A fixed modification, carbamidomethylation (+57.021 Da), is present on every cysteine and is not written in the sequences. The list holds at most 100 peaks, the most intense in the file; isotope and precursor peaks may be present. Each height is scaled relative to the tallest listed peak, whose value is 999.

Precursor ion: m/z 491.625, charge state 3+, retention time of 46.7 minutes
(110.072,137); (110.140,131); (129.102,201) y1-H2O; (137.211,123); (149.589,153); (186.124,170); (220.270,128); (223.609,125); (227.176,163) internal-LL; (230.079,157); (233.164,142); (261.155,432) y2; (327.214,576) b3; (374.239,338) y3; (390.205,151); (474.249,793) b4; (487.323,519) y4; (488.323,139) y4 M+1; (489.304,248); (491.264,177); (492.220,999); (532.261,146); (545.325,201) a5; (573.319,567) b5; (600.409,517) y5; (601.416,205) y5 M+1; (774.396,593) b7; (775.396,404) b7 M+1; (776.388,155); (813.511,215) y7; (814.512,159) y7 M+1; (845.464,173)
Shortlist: {"RAVM[Oxidation]VSNVLLINK": "near certain, 99%"}
Mods: oxidation on M4 | Formula: C64H117N19O18S | Calculated mass: 1471.8545 Da | Precursor neutral mass: 1471.853 Da | Order not shown by the fragments: R1-V3, N12-K13

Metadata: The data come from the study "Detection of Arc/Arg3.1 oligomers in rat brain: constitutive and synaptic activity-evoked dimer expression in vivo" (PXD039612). The sample derives from Rattus norvegicus. The study asks whether Arc/Arg3.1 forms oligomers in mammalian brain, using in situ crosslinking, Arc immunoprecipitation and SDS-PAGE. Gel bands matching Arc monomer, dimer or oligomer sizes were excised and analysed by LC-MS/MS to confirm Arc in them. Dentate gyrus tissue after LTP induction in rats was compared with contralateral control tissue by immunoblotting. Peptides were generated by digestion with trypsin. How were the spectra acquired? On Orbitrap Exploris 480, using HCD.